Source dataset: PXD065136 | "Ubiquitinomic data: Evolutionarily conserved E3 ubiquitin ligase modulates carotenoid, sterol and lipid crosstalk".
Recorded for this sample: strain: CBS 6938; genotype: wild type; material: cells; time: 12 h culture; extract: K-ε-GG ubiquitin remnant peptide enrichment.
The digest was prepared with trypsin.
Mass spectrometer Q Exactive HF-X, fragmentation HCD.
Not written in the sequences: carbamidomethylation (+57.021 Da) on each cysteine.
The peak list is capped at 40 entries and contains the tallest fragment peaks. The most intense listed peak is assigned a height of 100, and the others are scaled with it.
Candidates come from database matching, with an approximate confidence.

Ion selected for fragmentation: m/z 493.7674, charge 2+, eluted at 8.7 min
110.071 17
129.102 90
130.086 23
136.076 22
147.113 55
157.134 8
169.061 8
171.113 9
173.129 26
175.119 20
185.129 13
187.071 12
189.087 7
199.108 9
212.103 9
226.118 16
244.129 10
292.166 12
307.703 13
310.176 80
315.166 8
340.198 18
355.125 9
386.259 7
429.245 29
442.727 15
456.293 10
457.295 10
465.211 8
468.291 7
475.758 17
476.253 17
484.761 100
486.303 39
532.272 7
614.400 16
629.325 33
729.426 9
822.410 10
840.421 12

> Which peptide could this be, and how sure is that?
EGADKPNKK
Estimated probability: 0.99
Alternative assignments: -

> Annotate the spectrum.
484.761: p-H2O++, 129.102: y1-H2O, 147.113: y1, 486.303: y4, 429.245: y8++, 130.086: y1-NH3, 340.198: internal-KPN, 614.400: y5, 307.703: y5++, 187.071: b2, 840.421: b8, 822.410: b8-H2O, 729.426: y6, 355.125: b4-H2O, 315.166: internal-ADK, 169.061: b2-H2O, 468.291: y4-H2O

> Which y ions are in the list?
y1, y4, y5, y6 and y8.

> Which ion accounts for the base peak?
m/z 484.761 is assigned as p-H2O++, that is, the whole peptide after loss of water.